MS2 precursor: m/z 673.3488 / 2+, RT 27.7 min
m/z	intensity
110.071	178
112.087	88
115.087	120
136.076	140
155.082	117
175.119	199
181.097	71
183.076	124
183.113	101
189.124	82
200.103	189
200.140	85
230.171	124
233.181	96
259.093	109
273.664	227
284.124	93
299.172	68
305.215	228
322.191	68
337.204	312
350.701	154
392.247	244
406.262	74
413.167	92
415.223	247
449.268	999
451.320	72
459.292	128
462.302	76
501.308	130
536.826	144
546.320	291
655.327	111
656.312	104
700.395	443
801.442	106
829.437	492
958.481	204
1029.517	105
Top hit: (+304.21)-SGPPGEEAQVA (prob. 99%)
PTMs: a TMTpro tag on the N-terminus; Monoisotopic mass: 1344.6846 Da; Matched intensity: 55%; Bond coverage: 8 of 10; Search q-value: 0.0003; From protein: Exosome complex component RRP43 (EXOSC8, Q96B26); Position in protein: 95-105; Protein's organism: Homo sapiens; Neutral mass: 1344.683 Da; Cleavage: one end was not made by the enzyme; Order not fixed by the main ion series: P4-G5, V10-A11
Explained peaks:
155.082	int. GP
189.124	y(2)
200.103	int. AQ
259.093	int. EE
284.124	int. PGE
299.172	y(3)-H2O
305.215	whole tag
392.247	b(1)
413.167	int. PGEE
449.268	b(2)
546.320	b(3)
700.395	b(5)
801.442	a(6)
829.437	b(6)
958.481	b(7)
1029.517	b(8)

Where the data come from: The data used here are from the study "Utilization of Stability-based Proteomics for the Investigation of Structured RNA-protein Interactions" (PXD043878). The sample analysed here came from Homo sapiens. Sample details: strain: LNCaP; material: nuclear lysate. The digesting enzyme was trypsin. Fragmentation by HCD; spectra measured on Orbitrap Exploris 480.